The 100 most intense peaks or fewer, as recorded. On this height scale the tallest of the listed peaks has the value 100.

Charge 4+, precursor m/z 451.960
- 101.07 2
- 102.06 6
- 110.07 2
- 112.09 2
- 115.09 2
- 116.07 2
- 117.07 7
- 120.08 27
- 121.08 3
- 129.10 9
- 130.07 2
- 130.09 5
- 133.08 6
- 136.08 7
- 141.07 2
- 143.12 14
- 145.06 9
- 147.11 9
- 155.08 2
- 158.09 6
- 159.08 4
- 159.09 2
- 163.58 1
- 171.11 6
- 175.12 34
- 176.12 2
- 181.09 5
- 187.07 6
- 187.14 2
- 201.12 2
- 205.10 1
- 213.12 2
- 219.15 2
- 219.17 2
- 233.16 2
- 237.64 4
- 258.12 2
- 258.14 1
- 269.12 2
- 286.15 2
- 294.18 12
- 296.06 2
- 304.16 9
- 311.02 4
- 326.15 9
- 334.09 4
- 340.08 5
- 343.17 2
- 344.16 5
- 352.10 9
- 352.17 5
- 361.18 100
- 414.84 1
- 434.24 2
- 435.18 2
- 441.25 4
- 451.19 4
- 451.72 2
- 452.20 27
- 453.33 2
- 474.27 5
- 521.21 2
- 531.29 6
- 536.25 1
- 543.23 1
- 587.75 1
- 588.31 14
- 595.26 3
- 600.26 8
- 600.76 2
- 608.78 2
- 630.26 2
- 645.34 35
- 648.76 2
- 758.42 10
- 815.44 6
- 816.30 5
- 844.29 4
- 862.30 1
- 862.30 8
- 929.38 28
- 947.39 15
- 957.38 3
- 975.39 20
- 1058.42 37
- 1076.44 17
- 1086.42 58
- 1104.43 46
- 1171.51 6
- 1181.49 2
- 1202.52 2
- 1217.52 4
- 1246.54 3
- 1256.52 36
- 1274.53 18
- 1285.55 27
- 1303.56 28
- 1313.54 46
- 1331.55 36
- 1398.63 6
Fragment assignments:
101.07: immonium Q
102.06: immonium E
112.09: immonium R-NH3
120.08: immonium F
121.08: immonium F isotope
136.08: immonium Y
143.12: int. LG-CO
158.09: y1-NH3
159.08: int. GE-CO
171.11: int. LG
175.12: y1
176.12: y1 isotope
181.09: y3++
187.07: int. GE
237.64: y4++
286.15: y2-H2O
304.16: y2
343.17: y3-H2O
344.16: y3-NH3
361.18: y3
474.27: y4
531.29: y5
588.31: y6
844.29: b7-H2O
862.30: b7
947.39: a8
957.38: b8-H2O
975.39: b8
1076.44: a9
1086.42: b9-H2O
1104.43: b9
1217.52: b10
1246.54: a11
1256.52: b11-H2O
1274.53: b11
1303.56: a12
1313.54: b12-H2O
1331.55: b12
Suggested sequence: EAFQNAYLELGGLGER and a calcium ion in place of two protons (+37.947 Da), position not fixed by the fragments - 90%

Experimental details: Species: Danio rerio. Conditions of this sample: material: larval heads. Digestion enzyme: trypsin. Which instrument? Q Exactive. Peaks come from MaxQuant's processed lists, in which most multiply charged fragments are given as 1+.